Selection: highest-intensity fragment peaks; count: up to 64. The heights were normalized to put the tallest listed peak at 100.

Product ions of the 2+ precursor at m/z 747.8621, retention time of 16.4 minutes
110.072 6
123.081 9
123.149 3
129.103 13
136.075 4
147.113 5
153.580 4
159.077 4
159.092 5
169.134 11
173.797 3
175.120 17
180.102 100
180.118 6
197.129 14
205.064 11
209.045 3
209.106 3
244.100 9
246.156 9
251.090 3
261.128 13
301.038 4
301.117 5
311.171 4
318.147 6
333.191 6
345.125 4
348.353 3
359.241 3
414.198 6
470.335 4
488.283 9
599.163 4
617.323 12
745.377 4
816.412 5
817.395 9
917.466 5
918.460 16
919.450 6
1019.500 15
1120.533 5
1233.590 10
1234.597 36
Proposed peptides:
- LM(ox)GGTTTAQ(deam)EEIAR (70%)
- none of these (30%)
Measured neutral mass: 1493.710 Da
Matched peaks:
- 175.120: y1
- 197.129: b2-CH4SO
- 246.156: y2
- 261.128: b2
- 311.171: b4-CH4SO
- 318.147: b3
- 359.241: y3
- 488.283: y4
- 617.323: y5
- 817.395: y7
- 918.460: y8
- 1019.500: y9
- 1120.533: y10
- 1234.597: y12

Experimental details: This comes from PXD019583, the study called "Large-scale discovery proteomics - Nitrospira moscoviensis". Sample from Nitrospira moscoviensis. Experimental condition: strain: M-1; genome: NZ_CP011801.1; material: cells; medium: NOB mineral salts medium with nitrite; setting: membrane bioreactor, steady state; extract: membrane protein fraction (DDM solubilised). The digestion used trypsin. Note that the instrument was Q Exactive.